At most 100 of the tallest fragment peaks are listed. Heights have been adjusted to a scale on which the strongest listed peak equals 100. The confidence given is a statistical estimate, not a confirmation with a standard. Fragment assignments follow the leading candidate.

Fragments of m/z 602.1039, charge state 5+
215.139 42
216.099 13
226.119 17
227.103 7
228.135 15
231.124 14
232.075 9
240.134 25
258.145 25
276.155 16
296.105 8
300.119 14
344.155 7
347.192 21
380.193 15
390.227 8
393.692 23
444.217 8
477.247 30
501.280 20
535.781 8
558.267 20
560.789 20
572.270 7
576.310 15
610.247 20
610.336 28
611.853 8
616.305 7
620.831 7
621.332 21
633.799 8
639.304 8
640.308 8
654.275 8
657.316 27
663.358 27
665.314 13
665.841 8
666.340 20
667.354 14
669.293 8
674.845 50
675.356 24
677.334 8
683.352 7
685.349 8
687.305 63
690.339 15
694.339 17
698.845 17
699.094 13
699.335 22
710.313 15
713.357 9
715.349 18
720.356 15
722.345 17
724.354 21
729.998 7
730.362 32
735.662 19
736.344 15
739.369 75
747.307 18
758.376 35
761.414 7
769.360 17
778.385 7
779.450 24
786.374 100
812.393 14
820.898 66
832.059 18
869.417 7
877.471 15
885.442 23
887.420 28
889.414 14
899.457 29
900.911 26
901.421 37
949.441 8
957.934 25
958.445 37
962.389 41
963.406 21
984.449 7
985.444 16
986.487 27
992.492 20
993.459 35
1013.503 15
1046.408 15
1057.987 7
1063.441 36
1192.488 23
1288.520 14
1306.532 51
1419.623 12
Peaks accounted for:
mz,ion
276.155,y2 +EK
347.192,y3 +A
877.471,y7
992.492,y8 +D
560.789,y9 2+ +K
610.336,y10 2+ +V
674.845,y11 2+ +E
739.369,y12 2+ +E
820.898,y13 2+ +Y
900.911,y14 2+ +C[+57.0215]
957.934,y15 2+ +N
993.459,y16 2+ +A
215.139,b2 +LT
779.450,b7
390.227,b7 2+
683.352,b12 2+
258.145,y2-H2O
665.841,y11-H2O 2+
666.340,y11-NH3 2+
730.362,y12-H2O 2+
812.393,y13-NH3 2+
949.441,y15-NH3 2+
984.449,y16-H2O 2+
380.193,int. HEL
901.421,y14 2+ M+1
Candidate sequences:
  LTGIKHELQANC[+57.0215]YEEVKDRC[+57.0215]TLAEK picked at isotope +1, probability 90%
Modified residues: carbamidomethylation on C12 and carbamidomethylation on C20; Chemical formula: C127H209N37O43S2; Explained intensity: 32%; Bond coverage: 14 of 24; From protein: Cofilin-1 (CFL1, P23528); Location: 128-152; Organism: Homo sapiens; Measured neutral mass: 3005.483 Da (M+1 peak); Residues the ladder does not order: L1-T2, G3-E7, L8-Q9, R19-L22, E24-K25

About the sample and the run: The sample analysed here came from Homo sapiens. Sample details: strain: primary adipose-derived stem cells; medium: StemPro E8 serum- and albumin-free medium; time: 24 h preconditioning; method: nanoUPLC C18 reversed phase, Q Exactive Plus, positive mode, label-free. Peptides were generated by digestion with trypsin. These are HCD spectra.